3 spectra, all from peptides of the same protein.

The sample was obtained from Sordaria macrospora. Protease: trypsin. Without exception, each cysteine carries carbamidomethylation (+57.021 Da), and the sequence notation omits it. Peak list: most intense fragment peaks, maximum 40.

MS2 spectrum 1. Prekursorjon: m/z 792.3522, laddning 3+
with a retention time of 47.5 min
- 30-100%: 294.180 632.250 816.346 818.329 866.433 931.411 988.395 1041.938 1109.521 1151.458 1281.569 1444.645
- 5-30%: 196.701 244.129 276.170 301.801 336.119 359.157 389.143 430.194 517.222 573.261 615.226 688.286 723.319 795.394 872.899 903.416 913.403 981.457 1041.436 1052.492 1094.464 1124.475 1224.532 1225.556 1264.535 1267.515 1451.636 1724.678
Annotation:
- 294.180: y2 +FK
- 795.394: y6
- 866.433: y7 +A
- 981.457: y8 +D
- 1052.492: y9 +A
- 1109.521: y10 +G
- 1224.532: y11 +D
- 1281.569: y12 +G
- 1444.645: y13 +Y
- 244.129: b2 +KD
- 359.157: b3 +D
- 430.194: b4 +A
- 517.222: b5 +S
- 632.250: b6 +D
- 818.329: b7 +W
- 931.411: b8 +L
- 1094.464: b9 +Y
- 1041.436: b19^2+
- 276.170: y2-H2O
- 1264.535: y12-NH3
- 615.226: b6-NH3
- 913.403: b8-H2O
- 903.416: a8
- 336.119: int. YGD
- 389.143: int. SDW
First choice: KDDASDWLYGDGADATREDFK
Match probability: 99%
Also possible: n/a

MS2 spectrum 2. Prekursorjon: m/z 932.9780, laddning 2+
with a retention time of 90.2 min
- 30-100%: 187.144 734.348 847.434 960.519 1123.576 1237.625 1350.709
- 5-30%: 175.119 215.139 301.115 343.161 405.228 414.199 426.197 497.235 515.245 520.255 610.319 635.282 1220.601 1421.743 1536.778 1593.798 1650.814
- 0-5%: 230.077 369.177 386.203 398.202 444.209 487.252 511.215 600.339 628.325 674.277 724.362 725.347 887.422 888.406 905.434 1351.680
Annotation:
- 175.119: y1 +R
- 405.228: y3 +MV
- 520.255: y4 +D
- 635.282: y5 +D
- 734.348: y6 +V
- 847.434: y7 +I
- 960.519: y8 +L
- 1123.576: y9 +Y
- 1237.625: y10 +N
- 1350.709: y11 +L
- 1421.743: y12 +A
- 1536.778: y13 +D
- 1593.798: y14 +G
- 1650.814: y15 +G
- 215.139: b2 +TL
- 444.209: b5 +GGD
- 515.245: b6 +A
- 628.325: b7 +L
- 905.434: b9 +NY
- 1220.601: y10-NH3
- 426.197: b5-H2O
- 497.235: b6-H2O
- 610.319: b7-H2O
- 724.362: b8-H2O
- 725.347: b8-NH3
- 887.422: b9-H2O
- 888.406: b9-NH3
- 187.144: a2
- 487.252: a6
- 600.339: a7
- 230.077: int. GGD
- 301.115: int. GGDA
- 343.161: int. LGGD
- 414.199: int. DALN
First choice: TLGGDALNYLIVDDMVR
Match probability: 99%
Also possible: n/a

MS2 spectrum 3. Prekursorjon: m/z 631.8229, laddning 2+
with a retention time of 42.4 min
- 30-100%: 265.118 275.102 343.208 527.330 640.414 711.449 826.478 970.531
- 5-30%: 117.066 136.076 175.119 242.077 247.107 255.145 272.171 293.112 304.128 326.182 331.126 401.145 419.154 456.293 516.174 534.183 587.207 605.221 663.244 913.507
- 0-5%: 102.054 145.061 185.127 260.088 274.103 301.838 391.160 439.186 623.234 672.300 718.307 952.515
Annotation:
- 175.119: y1 +R
- 272.171: y2 +P
- 343.208: y3 +A
- 456.293: y4 +I
- 527.330: y5 +A
- 640.414: y6 +I
- 711.449: y7 +A
- 826.478: y8 +D
- 913.507: y9 +S
- 970.531: y10 +G
- 293.112: b2 +EY
- 623.234: b6
- 255.145: y2-NH3
- 326.182: y3-NH3
- 952.515: y10-H2O
- 275.102: b2-H2O
- 419.154: b4-H2O
- 534.183: b5-H2O
- 605.221: b6-H2O
- 718.307: b7-H2O
- 102.054: a1
- 265.118: a2
- 117.066: int. GS-CO
- 145.061: int. GS
- 185.127: int. AI
- 242.077: int. GSD-H2O
- 260.088: int. GSD
- 274.103: int. SDA
- 331.126: int. GSDA
- 136.076: immonium Y
First choice: EYGSDAIAIAPR
Match probability: 99%
Also possible: n/a

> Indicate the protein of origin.
Uncharacterized protein (SMACR_08187, A0A8S8ZLK3).

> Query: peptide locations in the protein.
EYGSDAIAIAPR (85-96), TLGGDALNYLIVDDMVR (288-304), KDDASDWLYGDGADATREDFK (725-745).

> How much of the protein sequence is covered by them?
Residue count: 50 covered of 1004 total (5%).